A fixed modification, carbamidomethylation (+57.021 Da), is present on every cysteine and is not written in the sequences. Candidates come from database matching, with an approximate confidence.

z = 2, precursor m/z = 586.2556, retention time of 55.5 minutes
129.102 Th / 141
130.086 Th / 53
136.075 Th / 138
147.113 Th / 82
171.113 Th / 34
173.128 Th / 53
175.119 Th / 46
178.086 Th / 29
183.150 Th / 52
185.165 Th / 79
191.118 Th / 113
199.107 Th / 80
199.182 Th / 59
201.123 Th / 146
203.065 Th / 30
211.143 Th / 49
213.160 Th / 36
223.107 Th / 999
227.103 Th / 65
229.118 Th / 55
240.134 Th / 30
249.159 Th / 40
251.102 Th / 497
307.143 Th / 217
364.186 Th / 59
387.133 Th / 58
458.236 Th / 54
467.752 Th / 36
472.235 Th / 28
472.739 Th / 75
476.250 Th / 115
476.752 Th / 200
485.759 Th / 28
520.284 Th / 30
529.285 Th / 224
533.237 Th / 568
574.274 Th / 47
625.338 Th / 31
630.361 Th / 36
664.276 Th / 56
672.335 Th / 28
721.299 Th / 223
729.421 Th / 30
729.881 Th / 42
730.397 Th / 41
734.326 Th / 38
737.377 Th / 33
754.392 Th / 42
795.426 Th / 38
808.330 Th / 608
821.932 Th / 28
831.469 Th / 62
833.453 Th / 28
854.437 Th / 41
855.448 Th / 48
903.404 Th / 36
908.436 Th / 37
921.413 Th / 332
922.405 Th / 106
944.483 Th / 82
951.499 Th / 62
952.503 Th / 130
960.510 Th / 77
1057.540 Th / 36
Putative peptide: SYLSGMPECK
ID confidence: 0.99
Molecular formula: C49H78N12O17S2 | Bond coverage: 7 of 9 | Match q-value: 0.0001 | Observed mass: 1170.497 Da | Stretches of unproven order: S1-Y2, P7-E8
Ions assigned:
a2	223.107
y7	808.330
y4	533.237
b2	251.102
y8	921.413
y6	721.299
y2	307.143
internal-LS	201.123
y1-H2O	129.102
Imm-Y	136.075
y1	147.113
internal-PE-CO	199.107
internal-PE	227.103
b3	364.186
internal-PEC	387.133
y5	664.276
internal-LS-CO	173.128
y1-NH3	130.086
y8-H2O	903.404

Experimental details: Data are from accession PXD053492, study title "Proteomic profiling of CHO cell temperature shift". Taxon: Cricetulus griseus. Enzyme used for proteolysis: trypsin. Spectra were recorded on Orbitrap Eclipse using HCD fragmentation.